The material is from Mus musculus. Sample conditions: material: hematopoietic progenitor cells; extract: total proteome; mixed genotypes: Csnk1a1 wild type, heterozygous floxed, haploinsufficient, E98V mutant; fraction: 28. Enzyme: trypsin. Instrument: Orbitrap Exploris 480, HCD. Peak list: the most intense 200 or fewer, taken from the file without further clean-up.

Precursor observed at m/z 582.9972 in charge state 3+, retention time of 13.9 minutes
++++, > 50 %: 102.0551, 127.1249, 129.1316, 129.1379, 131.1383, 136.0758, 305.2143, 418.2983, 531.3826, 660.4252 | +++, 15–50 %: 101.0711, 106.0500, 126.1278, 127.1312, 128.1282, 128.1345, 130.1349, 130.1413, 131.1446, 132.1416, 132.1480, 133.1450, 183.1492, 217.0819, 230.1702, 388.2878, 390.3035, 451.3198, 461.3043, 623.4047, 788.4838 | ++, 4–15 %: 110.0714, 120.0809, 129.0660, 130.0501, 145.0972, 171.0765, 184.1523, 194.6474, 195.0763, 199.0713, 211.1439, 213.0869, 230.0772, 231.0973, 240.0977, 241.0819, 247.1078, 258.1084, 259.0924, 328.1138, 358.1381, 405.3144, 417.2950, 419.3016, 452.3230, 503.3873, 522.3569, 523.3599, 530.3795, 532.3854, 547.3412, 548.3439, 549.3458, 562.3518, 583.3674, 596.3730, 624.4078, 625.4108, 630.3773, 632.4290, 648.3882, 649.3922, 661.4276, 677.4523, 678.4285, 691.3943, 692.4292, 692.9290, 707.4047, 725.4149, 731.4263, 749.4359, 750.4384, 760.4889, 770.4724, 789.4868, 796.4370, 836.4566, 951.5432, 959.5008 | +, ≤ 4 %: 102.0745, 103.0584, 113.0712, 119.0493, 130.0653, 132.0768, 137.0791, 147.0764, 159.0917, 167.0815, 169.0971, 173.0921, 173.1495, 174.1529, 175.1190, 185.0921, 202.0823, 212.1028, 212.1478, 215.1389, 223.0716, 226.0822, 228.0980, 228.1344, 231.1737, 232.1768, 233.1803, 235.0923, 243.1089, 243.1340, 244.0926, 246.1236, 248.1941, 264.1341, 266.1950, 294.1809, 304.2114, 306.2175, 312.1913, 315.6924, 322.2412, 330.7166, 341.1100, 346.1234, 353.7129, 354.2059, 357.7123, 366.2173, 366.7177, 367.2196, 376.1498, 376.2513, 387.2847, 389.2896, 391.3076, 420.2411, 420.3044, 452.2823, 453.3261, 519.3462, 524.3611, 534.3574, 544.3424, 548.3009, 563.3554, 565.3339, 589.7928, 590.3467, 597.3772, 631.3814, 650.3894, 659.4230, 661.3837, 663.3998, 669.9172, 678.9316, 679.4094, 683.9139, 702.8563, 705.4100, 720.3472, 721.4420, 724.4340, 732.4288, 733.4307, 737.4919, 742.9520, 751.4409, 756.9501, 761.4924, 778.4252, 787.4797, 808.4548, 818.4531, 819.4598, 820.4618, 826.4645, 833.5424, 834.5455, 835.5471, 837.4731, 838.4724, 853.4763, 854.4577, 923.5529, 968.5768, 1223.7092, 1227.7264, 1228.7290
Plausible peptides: {"(tmtpro)-LLEQYK(tmtpro)EES": "high"}
Formula: C66[13C]14H129N13[15N]4O25
Monoisotopic mass: 1745.9697 Da
Precursor mass error: +0.1 ppm
Share of listed intensity explained: 72%
Observed mass: 1745.970 Da
Cleavage: one end was not made by the enzyme
Annotation: 418.2983 b1, 136.0758 immonium Y, 531.3826 b2, 305.2143 cleaved tag, 129.1379 tag reporter, 129.1316 tag reporter, 660.4252 b3, 131.1383 tag reporter, 102.0551 immonium E, 127.1249 tag reporter, 128.1345 tag reporter, 128.1282 tag reporter, 132.1480 tag reporter, 131.1446 tag reporter, 127.1312 tag reporter, 132.1416 tag reporter, 126.1278 tag reporter, 130.1349 tag reporter, 130.1413 tag reporter, 133.1450 tag reporter, 788.4838 b4, 101.0711 immonium Q, 217.0819 y2-H2O, 390.3035 a1, 106.0500 y1, 241.0819 internal EE-H2O, 562.3518 internal K(tmtpro)E, 419.3016 b1 13C, 596.3730 internal YK(tmtpro), 532.3854 b2 13C, 796.4370 y4, 692.4292 b6 2+, 661.4276 b3 13C, 240.0977 internal EQ-H2O, 259.0924 internal EE, 725.4149 internal YK(tmtpro)E, 632.4290 a3, 503.3873 a2, 760.4889 a4, 789.4868 b4 13C, 707.4047 internal YK(tmtpro)E-H2O, 231.0973 internal EE-CO, 959.5008 y5, 691.3943 internal K(tmtpro)EE, 258.1084 internal EQ, 692.9290 b6 2+ 13C, 951.5432 b5, 770.4724 b4-H2O, 243.1340 internal LE, 683.9139 b6-NH3 2+, 306.2175 cleaved tag 13C, 137.0791 immonium Y 13C, 215.1389 internal LE-CO, 544.3424 internal K(tmtpro)E-H2O, 854.4577 internal YK(tmtpro)EE, 346.1234 y3-H2O, 756.9501 b7 2+, 534.3574 internal K(tmtpro)E-CO, 778.4252 y4-H2O, 724.4340 internal QYK(tmtpro), 853.4763 internal EQYK(tmtpro), 597.3772 internal YK(tmtpro) 13C, 235.0923 y2, 563.3554 internal K(tmtpro)E 13C, 923.5529 a5, 103.0584 immonium E 13C, 420.3044 b1 13C2, 102.0745 immonium Q 13C, 391.3076 a1 13C, 761.4924 a4 13C